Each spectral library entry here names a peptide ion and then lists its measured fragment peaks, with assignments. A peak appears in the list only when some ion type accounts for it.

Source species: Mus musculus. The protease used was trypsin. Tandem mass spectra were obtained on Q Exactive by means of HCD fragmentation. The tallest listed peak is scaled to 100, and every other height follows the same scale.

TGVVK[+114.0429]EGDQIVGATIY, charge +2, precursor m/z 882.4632
peak 136.075 23 imm(Y); peak 159.076 18 b(2)+; peak 182.080 21 y(1)+;
peak 187.144 85 internal-TI-CO; peak 212.103 46 internal-GAT-H2O; peak 215.139 76 internal-TI;
peak 230.114 23 internal-GAT; peak 258.144 100 b(3)+; peak 295.165 55 y(2)+;
peak 343.197 22 internal-GATI; peak 357.213 26 b(4)+; peak 571.294 19 b(10)++;
peak 599.350 55 b(5)+; peak 726.372 15 b(14)-H2O++; peak 728.394 20 b(6)+;
peak 1028.497 62 b(9)+; peak 1141.575 81 b(10)+; peak 1240.659 44 b(11)+;
peak 1368.714 21 b(13)+; peak 1452.747 23 b(14)-NH3+
How sure: 99%

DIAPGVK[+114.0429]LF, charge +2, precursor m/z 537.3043
peak 86.097 41 imm(L/I); peak 88.040 3 a(1)+; peak 120.081 29 imm(F);
peak 141.102 5 internal-AP-CO; peak 155.082 3 internal-PG; peak 166.086 23 y(1)+;
peak 169.097 1 internal-AP; peak 201.123 100 a(2)+; peak 229.118 67 b(2)+;
peak 254.150 4 internal-PGV; peak 279.169 5 y(2)+; peak 300.156 10 b(3)+;
peak 328.236 1 internal-K[+114.0429]L-CO; peak 356.231 6 internal-K[+114.0429]L; peak 399.235 2 internal-GVK[+114.0429];
peak 496.288 20 internal-PGVK[+114.0429]; peak 512.318 2 internal-GVK[+114.0429]L; peak 521.309 7 y(3)+;
peak 609.371 25 internal-PGVK[+114.0429]L; peak 677.399 1 y(5)+; peak 774.451 30 y(6)+;
peak 845.488 11 y(7)+
How sure: 99%

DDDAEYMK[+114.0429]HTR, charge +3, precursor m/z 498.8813
peak 110.071 90 imm(H); peak 136.075 91 imm(Y); peak 159.076 53 internal-DA-CO;
peak 173.091 15 internal-AE-CO; peak 175.119 56 y(1)+; peak 187.071 43 internal-DA;
peak 201.086 17 internal-AE; peak 203.066 100 a(2)+; peak 231.061 99 b(2)+;
peak 276.166 43 y(2)+; peak 316.114 14 internal-DAE; peak 328.079 15 b(3)-H2O+;
peak 346.090 37 b(3)+; peak 393.706 13 y(5)++; peak 413.224 64 y(3)+;
peak 475.236 94 y(6)++; peak 530.752 49 y(7)-H2O++; peak 539.758 54 y(7)++;
peak 575.276 63 y(8)++; peak 632.786 72 y(9)++; peak 655.364 75 y(4)+;
peak 786.403 84 y(5)+; peak 949.458 63 y(6)+
How sure: 99%

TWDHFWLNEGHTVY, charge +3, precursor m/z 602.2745
peak 136.076 92 imm(Y); peak 159.092 100 imm(W); peak 173.128 35 internal-TV-CO;
peak 182.081 74 y(1)+; peak 195.088 16 internal-GH; peak 201.123 38 internal-TV;
peak 253.093 52 internal-DH; peak 260.139 71 a(2)+; peak 288.134 35 b(2)+;
peak 400.163 33 internal-DHF; peak 437.187 13 b(6)++; peak 439.174 15 internal-WDH;
peak 540.223 40 b(4)+; peak 576.282 13 y(5)+; peak 586.239 35 internal-WDHF;
peak 659.288 16 a(5)+; peak 669.276 15 b(5)-H2O+; peak 687.292 78 b(5)+;
peak 712.309 12 b(11)++; peak 753.830 29 b(12)-H2O++; peak 801.351 33 y(7)-H2O+;
peak 819.362 41 y(7)+; peak 845.372 12 a(6)+; peak 873.364 66 b(6)+;
peak 932.458 13 y(8)+; peak 986.450 13 b(7)+
How sure: 99%

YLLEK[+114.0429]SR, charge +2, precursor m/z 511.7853
peak 84.045 6 imm(E-H2O); peak 86.097 48 imm(L/I); peak 136.076 94 imm(Y);
peak 175.119 9 y(1)+; peak 199.180 6 internal-LL-CO; peak 215.138 2 internal-LE-CO;
peak 227.176 2 internal-LL; peak 243.134 2 internal-LE; peak 249.159 89 a(2)+;
peak 262.152 10 y(2)+; peak 277.155 40 b(2)+; peak 373.709 14 y(5)++;
peak 390.239 2 b(3)+; peak 430.254 2 y(6)++; peak 504.292 18 y(3)+;
peak 633.330 45 y(4)+; peak 746.416 100 y(5)+; peak 859.495 20 y(6)+
How sure: 98%

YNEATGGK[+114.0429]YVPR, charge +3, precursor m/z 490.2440
peak 102.055 3 imm(E); peak 115.050 2 internal-GG; peak 136.076 100 imm(Y);
peak 173.092 4 internal-AT; peak 175.119 10 y(1)+; peak 216.098 6 internal-TGG;
peak 226.082 2 internal-NE-H2O; peak 244.092 11 internal-NE; peak 250.118 4 a(2)+;
peak 255.143 4 y(2)-NH3+; peak 261.086 7 b(2)-NH3+; peak 272.171 44 y(2)+;
peak 278.113 12 b(2)+; peak 315.127 5 internal-NEA; peak 357.188 4 internal-GGK[+114.0429];
peak 371.239 15 y(3)+; peak 388.725 6 y(5)++; peak 390.129 3 b(3)-NH3+;
peak 407.155 4 b(3)+; peak 417.234 4 y(6)++; peak 445.746 3 y(7)++;
peak 496.269 8 y(8)++; peak 531.789 4 y(9)++; peak 534.303 31 y(4)+;
peak 587.304 4 y(10)-H2O++; peak 596.309 3 y(10)++; peak 776.438 4 y(5)+;
peak 833.462 7 y(6)+; peak 890.483 14 y(7)+; peak 991.528 9 y(8)+;
peak 1062.564 5 y(9)+
How sure: 99%